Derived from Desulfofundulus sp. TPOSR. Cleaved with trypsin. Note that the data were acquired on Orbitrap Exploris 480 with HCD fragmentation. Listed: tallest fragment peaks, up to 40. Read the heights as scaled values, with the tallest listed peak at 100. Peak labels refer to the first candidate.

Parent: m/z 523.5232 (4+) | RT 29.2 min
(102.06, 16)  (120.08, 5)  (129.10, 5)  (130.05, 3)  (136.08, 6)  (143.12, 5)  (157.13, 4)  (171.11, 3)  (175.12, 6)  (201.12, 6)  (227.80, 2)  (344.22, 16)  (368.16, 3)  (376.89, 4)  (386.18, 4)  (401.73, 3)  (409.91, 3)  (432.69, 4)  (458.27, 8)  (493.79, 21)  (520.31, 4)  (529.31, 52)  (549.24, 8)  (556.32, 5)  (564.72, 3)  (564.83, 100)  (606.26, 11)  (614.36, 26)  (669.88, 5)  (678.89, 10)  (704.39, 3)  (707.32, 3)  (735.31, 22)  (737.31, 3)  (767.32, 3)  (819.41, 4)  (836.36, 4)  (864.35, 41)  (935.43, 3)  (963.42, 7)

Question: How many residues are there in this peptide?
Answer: The peptide has 18 residues.

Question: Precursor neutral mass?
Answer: 2090.064 Da, calculated as (m/z − 1.00728) × 4.

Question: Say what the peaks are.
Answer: [(175.12, "y1"), (344.22, "y5²⁺"), (401.73, "y6²⁺"), (458.27, "y7²⁺"), (493.79, "y8²⁺"), (529.31, "y9²⁺"), (564.83, "y10²⁺"), (376.89, "y10³⁺"), (614.36, "y11²⁺"), (409.91, "y11³⁺"), (678.89, "y12²⁺"), (386.18, "b3"), (549.24, "b4"), (606.26, "b5"), (735.31, "b6"), (368.16, "b6²⁺"), (864.35, "b7"), (432.69, "b7²⁺"), (963.42, "b8"), (520.31, "y9-H2O²⁺"), (556.32, "y10-NH3²⁺"), (669.88, "y12-H2O²⁺"), (707.32, "a6"), (836.36, "a7"), (935.43, "a8"), (143.12, "internal-VA-CO"), (171.11, "internal-VA"), (102.06, "immonium E"), (136.08, "immonium Y")]

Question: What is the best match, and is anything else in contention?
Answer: DRNYGEEVAAAIDKEVRR
How sure: very strong, 99%

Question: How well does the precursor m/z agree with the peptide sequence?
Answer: The error is +6.3 ppm, given a calculated m/z of 523.5199.